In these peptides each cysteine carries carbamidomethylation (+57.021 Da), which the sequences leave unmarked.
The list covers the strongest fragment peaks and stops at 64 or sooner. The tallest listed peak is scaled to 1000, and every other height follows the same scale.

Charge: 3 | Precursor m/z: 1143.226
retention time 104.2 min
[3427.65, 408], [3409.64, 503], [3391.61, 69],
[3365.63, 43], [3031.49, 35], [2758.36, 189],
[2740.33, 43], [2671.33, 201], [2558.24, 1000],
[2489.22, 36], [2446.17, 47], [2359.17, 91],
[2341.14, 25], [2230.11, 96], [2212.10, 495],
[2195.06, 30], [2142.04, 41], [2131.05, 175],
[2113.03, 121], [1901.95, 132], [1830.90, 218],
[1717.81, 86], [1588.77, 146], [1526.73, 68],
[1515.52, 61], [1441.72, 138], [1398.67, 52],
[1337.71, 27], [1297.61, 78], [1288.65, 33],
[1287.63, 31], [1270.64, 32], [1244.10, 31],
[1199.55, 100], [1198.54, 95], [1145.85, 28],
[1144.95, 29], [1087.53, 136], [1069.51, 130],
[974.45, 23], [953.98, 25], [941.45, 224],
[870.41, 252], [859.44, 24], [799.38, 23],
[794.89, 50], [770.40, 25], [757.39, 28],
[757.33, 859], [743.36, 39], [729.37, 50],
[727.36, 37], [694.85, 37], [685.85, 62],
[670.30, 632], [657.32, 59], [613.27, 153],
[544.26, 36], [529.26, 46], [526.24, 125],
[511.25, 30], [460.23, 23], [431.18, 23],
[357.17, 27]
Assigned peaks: y4+ at 526.24; y5+ +S at 613.27; y6+ +G at 670.30; y7+ +S at 757.33; y8+ +I at 870.41; y9+ +A at 941.45; y10+ +Q at 1069.51; y11+ +E at 1198.54; y12+ +V at 1297.61; y13+ +T at 1398.67; y14+ +Q at 1526.73; y15++ +A at 799.38; y22+ at 2341.14; b9+ at 974.45; b10+ +I at 1087.53; b12+ +SI at 1287.63; b15+ +TAE at 1588.77; b16+ +E at 1717.81; b17+ +I at 1830.90; b18+ +A at 1901.95; b20+ +QT at 2131.05; b21+ +V at 2230.11; b22+ +E at 2359.17; b24+ +QA at 2558.24; b25+ +I at 2671.33; b26+ +S at 2758.36; b14-H2O+ at 1441.72; b20-H2O+ at 2113.03; b21-H2O+ at 2212.10; b26-H2O+ at 2740.33; b29-H2O+ at 3031.49; prec+ at 3427.65; int(VEQ) at 357.17; int(TAEE) at 431.18; y11+ 13C at 1199.55
Candidates, best first:
1) LPDTPADTYISITAEEIAQTVEQAISGSFM[Oxidation]GR	fairly confident
2) PLDTPADTYISITAEEIAQTVEQAISGSFM[Oxidation]GR	doubtful
Formula: C148H235N37O54S | Calculated mass: 3426.6501 Da | Neutral mass: 3426.656 Da | Residues whose order the peaks leave open: L1-Y9, S11-I12, T13-E15, F29-R32

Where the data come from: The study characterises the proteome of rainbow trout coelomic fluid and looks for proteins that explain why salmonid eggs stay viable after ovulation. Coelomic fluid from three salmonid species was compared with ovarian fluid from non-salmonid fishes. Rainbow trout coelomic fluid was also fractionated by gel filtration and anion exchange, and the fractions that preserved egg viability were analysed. Peptides were generated by digestion with trypsin. Instrument for these spectra: timsTOF Pro.